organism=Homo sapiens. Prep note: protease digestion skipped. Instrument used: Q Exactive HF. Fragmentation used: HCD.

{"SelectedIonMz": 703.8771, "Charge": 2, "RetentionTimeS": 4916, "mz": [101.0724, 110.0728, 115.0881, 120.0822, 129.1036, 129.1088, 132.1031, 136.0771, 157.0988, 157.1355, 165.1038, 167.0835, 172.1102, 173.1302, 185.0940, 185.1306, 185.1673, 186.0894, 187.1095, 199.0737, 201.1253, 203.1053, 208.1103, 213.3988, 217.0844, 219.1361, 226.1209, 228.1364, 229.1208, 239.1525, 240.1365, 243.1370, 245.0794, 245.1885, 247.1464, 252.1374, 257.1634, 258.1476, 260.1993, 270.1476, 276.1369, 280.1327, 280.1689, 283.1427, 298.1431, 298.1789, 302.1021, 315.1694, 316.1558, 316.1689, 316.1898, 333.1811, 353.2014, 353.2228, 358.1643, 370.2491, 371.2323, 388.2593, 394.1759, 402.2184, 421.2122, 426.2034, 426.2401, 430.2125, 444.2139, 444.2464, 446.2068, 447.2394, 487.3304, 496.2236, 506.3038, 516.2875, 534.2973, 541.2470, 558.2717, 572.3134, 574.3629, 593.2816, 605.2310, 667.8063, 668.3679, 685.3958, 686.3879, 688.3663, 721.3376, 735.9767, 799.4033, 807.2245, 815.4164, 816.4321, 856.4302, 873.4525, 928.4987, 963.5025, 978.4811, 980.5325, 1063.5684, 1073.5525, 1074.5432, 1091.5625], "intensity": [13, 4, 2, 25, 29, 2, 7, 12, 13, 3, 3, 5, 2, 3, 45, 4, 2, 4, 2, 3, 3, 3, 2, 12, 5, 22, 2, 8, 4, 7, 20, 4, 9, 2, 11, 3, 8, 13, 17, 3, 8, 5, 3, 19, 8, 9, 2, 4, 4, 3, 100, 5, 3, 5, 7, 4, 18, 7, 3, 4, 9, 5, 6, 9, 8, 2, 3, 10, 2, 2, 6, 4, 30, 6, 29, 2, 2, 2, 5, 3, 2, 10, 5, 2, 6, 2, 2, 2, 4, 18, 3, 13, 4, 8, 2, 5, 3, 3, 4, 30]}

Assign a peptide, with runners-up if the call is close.
KEIYPGQFQPSL
Assignment confidence: 99%

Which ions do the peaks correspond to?
101.0724 -> imm Q, 120.0822 -> imm F, 132.1031 -> y1, 136.0771 -> imm Y, 157.0988 -> internal PS-CO, 167.0835 -> internal PS-H2O, 185.0940 -> internal PS, 186.0894 -> internal GQ, 201.1253 -> y2-H2O, 219.1361 -> y2, 226.1209 -> internal QP, 240.1365 -> b2-H2O, 243.1370 -> internal EI, 258.1476 -> b2, 276.1369 -> internal QF, 283.1427 -> internal PGQ, 298.1789 -> y3-H2O, 316.1898 -> y3, 353.2228 -> b3-H2O, 371.2323 -> b3, 426.2401 -> y4-H2O, 430.2125 -> internal PGQF, 444.2464 -> y4, 446.2068 -> internal YPGQ, 506.3038 -> a4, 516.2875 -> b4-H2O, 534.2973 -> b4, 558.2717 -> internal PGQFQ, 688.3663 -> b6, 799.4033 -> b7-NH3, 816.4321 -> b7, 856.4302 -> y8-NH3, 873.4525 -> y8, 963.5025 -> b8, 1063.5684 -> a9, 1073.5525 -> b9-H2O, 1074.5432 -> b9-NH3, 1091.5625 -> b9

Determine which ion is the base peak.
The peak at m/z 316.1898 is the ion y3, which here means the last 3 residues (PSL), charge 1+.

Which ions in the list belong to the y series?
y1, y2, y3, y4 and y8.

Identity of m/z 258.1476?
Assignment for m/z 258.1476: b2, i.e. the first 2 residues (KE), charge 1+.